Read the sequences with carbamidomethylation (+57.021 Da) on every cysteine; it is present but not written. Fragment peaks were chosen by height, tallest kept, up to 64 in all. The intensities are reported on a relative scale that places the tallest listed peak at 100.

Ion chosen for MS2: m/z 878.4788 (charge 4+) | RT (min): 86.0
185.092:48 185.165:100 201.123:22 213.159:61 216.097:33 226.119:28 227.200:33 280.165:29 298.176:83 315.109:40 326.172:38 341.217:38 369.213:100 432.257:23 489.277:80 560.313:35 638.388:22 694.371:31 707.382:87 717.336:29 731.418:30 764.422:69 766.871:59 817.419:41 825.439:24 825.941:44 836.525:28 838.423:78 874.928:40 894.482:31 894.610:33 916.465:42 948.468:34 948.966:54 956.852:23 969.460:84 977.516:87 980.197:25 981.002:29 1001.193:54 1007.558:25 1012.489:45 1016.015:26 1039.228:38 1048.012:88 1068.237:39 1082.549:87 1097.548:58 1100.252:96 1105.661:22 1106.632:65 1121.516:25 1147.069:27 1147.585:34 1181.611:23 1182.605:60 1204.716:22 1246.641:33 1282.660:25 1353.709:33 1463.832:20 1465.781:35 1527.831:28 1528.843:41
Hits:
- VLPSIAPEVLKAVVAQFDAGELITQREM(ox)VSQR (very likely, 90%)
Chemical formula: C155H260N42O48S; Calculated mass: 3509.8916 Da; Error: -1.6 ppm; Matched intensity: 49%; Protein: Prohibitin 1 (Phb1, P24156); Position in protein: 118-149; Taxon: Drosophila melanogaster; Precursor neutral mass: 3509.886 Da
Identified fragments:
185.092 48 ?
185.165 100 a(2)
201.123 22 ?
213.159 61 b(2)
216.097 33 ?
226.119 28 ?
227.200 33 ?
280.165 29 internal-LPS-18
298.176 83 internal-LPS
315.109 40 ?
326.172 38 internal-PEV
341.217 38 internal-AVVA
369.213 100 internal-PSIA
432.257 23 ?
489.277 80 y(4)
560.313 35 ?
638.388 22 internal-PEVLKA
694.371 31 ?
707.382 87 ?
717.336 29 ?
731.418 30 ?
764.422 69 ?
766.871 59 ?
817.419 41 y(14)(2+)
825.439 24 y(30)(4+)
825.941 44 ?
836.525 28 ?
838.423 78 ?
874.928 40 y(15)(2+)
894.482 31 ?
894.610 33 ?
916.465 42 y(16)-64(2+)
948.468 34 y(16)(2+)
948.966 54 y(16)(2+) M+1
956.852 23 ?
969.460 84 ?
977.516 87 y(26)(3+)
980.197 25 ?
981.002 29 ?
1001.193 54 y(27)(3+)
1007.558 25 ?
1012.489 45 y(17)(2+)
1016.015 26 y(18)-64(2+)
1039.228 38 ?
1048.012 88 y(18)(2+)
1068.237 39 ?
1082.549 87 ?
1097.548 58 y(19)(2+)
1100.252 96 y(30)(3+)
1105.661 22 ?
1106.632 65 ?
1121.516 25 ?
1147.069 27 y(20)(2+)
1147.585 34 ?
1181.611 23 ?
1182.605 60 y(21)(2+)
1204.716 22 ?
1246.641 33 y(22)(2+)
1282.660 25 ?
1353.709 33 ?
1463.832 20 ?
1465.781 35 y(26)(2+)
1527.831 28 ?
1528.843 41 ?

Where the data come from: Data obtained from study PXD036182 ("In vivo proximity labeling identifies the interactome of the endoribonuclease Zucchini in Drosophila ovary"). The origin of the sample is Drosophila melanogaster. The sample: material: ovary; extract: streptavidin-enriched biotinylated peptides. The peptides come from proteins digested with trypsin. Instrument: Orbitrap Eclipse (fragmentation by HCD).